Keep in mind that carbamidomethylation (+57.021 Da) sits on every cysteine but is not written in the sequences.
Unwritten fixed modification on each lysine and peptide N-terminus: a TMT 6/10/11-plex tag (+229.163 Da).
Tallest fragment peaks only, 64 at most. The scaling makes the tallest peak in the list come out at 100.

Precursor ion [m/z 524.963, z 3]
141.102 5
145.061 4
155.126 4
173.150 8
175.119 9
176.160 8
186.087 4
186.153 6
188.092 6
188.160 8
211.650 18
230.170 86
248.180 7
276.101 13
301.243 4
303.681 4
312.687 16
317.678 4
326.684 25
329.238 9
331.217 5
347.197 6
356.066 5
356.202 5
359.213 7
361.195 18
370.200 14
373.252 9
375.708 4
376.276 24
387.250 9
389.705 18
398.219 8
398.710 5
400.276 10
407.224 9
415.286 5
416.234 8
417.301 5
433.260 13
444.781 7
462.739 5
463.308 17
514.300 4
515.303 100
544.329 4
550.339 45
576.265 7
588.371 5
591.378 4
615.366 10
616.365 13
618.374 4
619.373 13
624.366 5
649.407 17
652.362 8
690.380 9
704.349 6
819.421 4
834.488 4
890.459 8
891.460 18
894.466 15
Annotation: 376.28 is y1 | 463.31 is y2 | 550.34 is y3 | 649.41 is y4 | 834.49 is y6 | 329.24 is b1 | 400.28 is b2 | 515.30 is b3 | 652.36 is b4 | 326.68 is b4++ | 370.20 is b5++ | 398.71 is b6++ | 462.74 is b7++ | 317.68 is b4-H2O++ | 361.20 is b5-H2O++ | 389.71 is b6-H2O++ | 301.24 is a1 | 624.37 is a4 | 145.06 is internal SG | 186.09 is internal GQ | 230.17 is cleaved tag
Candidate peptides: {"VADHSGQVSSK": "99%"}
Elemental formula: C61[13C]8H115N17[15N]2O22
Theoretical neutral mass: 1571.8673 Da
Explained intensity: 56%
Cleavages seen: 10 of 10
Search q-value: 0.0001
Species: Mus musculus
Neutral mass: 1571.867 Da
Order not fixed by the main ion series: none

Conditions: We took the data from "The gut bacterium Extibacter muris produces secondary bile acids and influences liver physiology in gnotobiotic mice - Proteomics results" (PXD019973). The sample was prepared from Mus musculus. Liver lysed in urea/CHAPS buffer, desalted, TMT-10-plex labelled; nano-UPLC (C18, 150 min gradient) on Q Exactive HF; search against mouse UniProt in ProteomeDiscoverer 2.2. Conditions of this sample: material: liver. For digestion, trypsin was used. The mass spectrometer was Q Exactive HF.